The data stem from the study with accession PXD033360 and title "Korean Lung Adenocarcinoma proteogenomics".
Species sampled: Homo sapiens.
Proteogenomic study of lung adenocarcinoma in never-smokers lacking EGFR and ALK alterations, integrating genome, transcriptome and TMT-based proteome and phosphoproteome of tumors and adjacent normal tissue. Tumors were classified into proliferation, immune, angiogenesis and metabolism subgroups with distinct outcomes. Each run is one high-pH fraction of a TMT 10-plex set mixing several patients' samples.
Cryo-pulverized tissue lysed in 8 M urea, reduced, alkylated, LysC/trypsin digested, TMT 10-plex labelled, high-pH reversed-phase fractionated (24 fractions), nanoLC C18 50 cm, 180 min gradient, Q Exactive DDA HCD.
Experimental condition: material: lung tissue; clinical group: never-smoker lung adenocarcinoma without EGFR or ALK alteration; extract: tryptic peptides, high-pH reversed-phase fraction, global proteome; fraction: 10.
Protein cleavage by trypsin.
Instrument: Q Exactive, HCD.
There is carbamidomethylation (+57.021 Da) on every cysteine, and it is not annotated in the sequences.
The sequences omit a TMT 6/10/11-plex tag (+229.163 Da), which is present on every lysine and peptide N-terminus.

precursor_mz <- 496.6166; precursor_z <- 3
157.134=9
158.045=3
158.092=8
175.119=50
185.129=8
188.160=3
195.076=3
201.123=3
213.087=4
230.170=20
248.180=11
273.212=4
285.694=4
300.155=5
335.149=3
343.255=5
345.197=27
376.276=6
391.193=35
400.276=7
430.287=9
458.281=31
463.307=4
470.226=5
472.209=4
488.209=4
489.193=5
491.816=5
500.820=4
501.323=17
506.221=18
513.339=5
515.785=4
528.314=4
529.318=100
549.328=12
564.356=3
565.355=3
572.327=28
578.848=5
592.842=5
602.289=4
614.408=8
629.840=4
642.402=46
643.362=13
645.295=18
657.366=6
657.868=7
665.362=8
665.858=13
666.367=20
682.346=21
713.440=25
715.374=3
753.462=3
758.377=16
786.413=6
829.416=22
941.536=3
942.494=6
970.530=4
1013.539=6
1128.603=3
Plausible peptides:
1) DLALAIRDSER - confident, 99%
Modifications: only the fixed ones
Molecular formula: C60[13C]4H111N18[15N]O21
Precursor error: -1.8 ppm
Bonds covered: 9 of 10
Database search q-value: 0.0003
Source protein: Macrophage-capping protein (CAPG, P40121)
Position in protein: 192-202
Taxon: Homo sapiens
Stretches of unproven order: I6-R7
Labelled peaks: 157.134 [internal LA-CO], 158.092 [y(1)-NH3], 175.119 [y(1)], 185.129 [internal LA], 230.170 [whole tag], 345.197 [b(1)], 391.193 [y(3)], 430.287 [a(2)], 458.281 [b(2)], 488.209 [y(4)-H2O], 489.193 [y(4)-NH3], 491.816 [b(7)²⁺], 501.323 [a(3)], 506.221 [y(4)], 515.785 [y(9)²⁺], 529.318 [b(3)], 549.328 [b(8)²⁺], 572.327 [y(10)²⁺], 592.842 [b(9)²⁺], 614.408 [a(4)], 642.402 [b(4)], 645.295 [y(5)-NH3], 657.366 [b(10)²⁺], 657.868 [b(10)²⁺+i], 713.440 [b(5)], 758.377 [y(6)-NH3], 829.416 [y(7)-NH3], 942.494 [y(8)-NH3], 1013.539 [y(9)-NH3]